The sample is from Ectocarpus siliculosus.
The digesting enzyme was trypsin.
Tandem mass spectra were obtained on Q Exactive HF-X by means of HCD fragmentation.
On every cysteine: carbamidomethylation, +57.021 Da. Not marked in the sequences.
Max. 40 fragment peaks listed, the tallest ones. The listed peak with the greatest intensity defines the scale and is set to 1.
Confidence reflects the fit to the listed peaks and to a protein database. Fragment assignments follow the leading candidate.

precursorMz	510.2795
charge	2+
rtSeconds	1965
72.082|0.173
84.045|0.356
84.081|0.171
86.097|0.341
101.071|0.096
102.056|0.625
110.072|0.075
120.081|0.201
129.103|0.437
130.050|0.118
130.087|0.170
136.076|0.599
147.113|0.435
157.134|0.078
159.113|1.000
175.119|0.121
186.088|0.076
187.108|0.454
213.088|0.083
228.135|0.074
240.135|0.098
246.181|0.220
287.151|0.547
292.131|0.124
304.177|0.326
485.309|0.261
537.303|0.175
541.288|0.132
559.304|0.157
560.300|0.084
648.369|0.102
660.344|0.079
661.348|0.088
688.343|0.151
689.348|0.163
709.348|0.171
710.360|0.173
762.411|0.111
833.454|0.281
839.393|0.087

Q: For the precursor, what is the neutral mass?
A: With 1.00728 as the proton mass, (m/z − 1.00728) × 2 = 1018.544 Da.

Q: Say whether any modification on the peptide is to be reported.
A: Modifications to report: none.

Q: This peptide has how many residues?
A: 10 residues.

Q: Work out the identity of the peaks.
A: 147.113 is y1, 246.181 is y2, 485.309 is y5, 648.369 is y6, 762.411 is y7, 833.454 is y8, 187.108 is b2, 129.103 is y1-18, 130.087 is y1-17, 240.135 is b3-18, 159.113 is a2, 186.088 is internal AN, 72.082 is imm V, 84.081 is imm K-17, 136.076 is imm Y

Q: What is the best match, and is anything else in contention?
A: SVANYPAAVK
Match confidence: 99%

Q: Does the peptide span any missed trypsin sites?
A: Missed cleavages: none.

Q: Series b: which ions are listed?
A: b2.